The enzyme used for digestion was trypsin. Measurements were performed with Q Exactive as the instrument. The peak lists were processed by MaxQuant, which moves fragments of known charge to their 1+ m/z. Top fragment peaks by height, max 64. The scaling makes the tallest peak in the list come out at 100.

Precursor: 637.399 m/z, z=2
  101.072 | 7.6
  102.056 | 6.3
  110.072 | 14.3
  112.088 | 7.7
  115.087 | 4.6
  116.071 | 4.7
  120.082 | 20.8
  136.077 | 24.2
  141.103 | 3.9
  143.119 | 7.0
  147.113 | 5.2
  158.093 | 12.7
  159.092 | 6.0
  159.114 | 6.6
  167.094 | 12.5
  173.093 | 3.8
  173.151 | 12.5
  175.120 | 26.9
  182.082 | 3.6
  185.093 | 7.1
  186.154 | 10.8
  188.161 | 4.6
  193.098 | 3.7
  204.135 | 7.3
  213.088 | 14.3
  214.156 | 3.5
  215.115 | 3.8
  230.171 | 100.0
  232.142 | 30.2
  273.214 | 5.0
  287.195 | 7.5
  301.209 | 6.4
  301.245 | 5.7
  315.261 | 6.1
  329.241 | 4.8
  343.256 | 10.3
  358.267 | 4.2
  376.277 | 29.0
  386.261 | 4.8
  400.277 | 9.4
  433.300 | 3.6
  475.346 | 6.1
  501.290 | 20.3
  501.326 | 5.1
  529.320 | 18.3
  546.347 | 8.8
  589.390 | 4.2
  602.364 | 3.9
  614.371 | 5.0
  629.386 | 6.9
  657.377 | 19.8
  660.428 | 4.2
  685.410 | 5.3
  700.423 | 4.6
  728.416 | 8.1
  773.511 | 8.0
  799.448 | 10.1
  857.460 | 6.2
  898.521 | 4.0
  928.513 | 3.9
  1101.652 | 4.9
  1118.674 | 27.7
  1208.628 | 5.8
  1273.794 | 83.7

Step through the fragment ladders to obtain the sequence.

In neutral form, the 2+ precursor at m/z 637.399 has a mass of 1272.783 Da.

Reading the y ions from the C-terminus, with water plus a proton (19.018) as the start:
y1 376.277: +357.259 = K(+229.16)
y2 475.346: +99.069 = V
y3 589.390: +114.044 = N
y4 660.428: +71.038 = A
y5 773.511: +113.083 = L/I
From the final y ion to the whole peptide (MH+): 500.28 = a mass that would fit D + R, after taking off the terminal +229.16

b ladder as read from the N-terminus, with a proton (1.007) as the base:
b1 287.195: +286.188 = G with the terminal +229.16
b2 386.261: +99.066 = V
b3 501.290: +115.029 = D
b4 614.371: +113.081 = L/I
b5 685.410: +71.039 = A
b6 799.448: +114.038 = N
b7 898.521: +99.073 = V
Spacing between the final b ion and MH+ minus water: 357.26 = K(+229.16)

(tmt)-GVDLANVK(tmt) matches; calculated mass 1272.781 Da. The ladders do not distinguish L from I.

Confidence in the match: very high
Annotated peaks: 230.17 is tag ion | 287.20 is b1 | 358.27 is a2 | 376.28 is y1 | 386.26 is b2 | 475.35 is y2 | 501.29 is b3 | 589.39 is y3 | 614.37 is b4 | 660.43 is y4 | 685.41 is b5 | 773.51 is y5 | 799.45 is b6 | 898.52 is b7 | 1273.79 is precursor